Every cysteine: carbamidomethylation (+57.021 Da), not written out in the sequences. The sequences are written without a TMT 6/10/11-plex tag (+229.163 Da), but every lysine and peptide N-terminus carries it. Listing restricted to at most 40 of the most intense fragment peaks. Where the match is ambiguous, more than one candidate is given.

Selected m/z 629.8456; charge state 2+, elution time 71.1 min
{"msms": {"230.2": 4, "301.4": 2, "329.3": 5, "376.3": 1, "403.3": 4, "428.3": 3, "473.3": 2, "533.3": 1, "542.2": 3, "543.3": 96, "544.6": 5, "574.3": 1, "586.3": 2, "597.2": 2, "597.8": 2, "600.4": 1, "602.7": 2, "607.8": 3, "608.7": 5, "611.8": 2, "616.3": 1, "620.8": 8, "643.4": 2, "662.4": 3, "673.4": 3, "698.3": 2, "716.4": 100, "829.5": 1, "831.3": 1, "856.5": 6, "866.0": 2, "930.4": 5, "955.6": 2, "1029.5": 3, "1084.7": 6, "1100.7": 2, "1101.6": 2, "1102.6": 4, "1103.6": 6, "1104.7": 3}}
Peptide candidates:
* VVDPSEVER 99%
PTMs: only the fixed ones
Molecular formula: C51[13C]4H92N13[15N]O19
Calculated mass: 1257.6768 Da
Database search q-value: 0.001
From protein: Uncharacterized protein (PAPYR_6547, A0ABQ8UF06)
Location: 1124-1132
Organism: Paratrimastix pyriformis
Stretches of unproven order: P4-E6
Annotation:
m/z 403.3: y3
m/z 716.4: y6
m/z 930.4: y8
m/z 329.3: b1
m/z 428.3: b2
m/z 543.3: b3
m/z 856.5: b6
m/z 955.6: b7
m/z 1084.7: b8
m/z 620.8: parent-H2O 2+

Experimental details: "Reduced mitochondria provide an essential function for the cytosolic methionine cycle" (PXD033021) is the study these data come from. Sample: Paratrimastix pyriformis. Sample details: material: cells; tmt channels: differential centrifugation subcellular fractions (LOPIT). The proteins had been digested by trypsin. Data were collected with CID fragmentation on Orbitrap Fusion. Expect fragment mass errors of up to 0.5 m/z.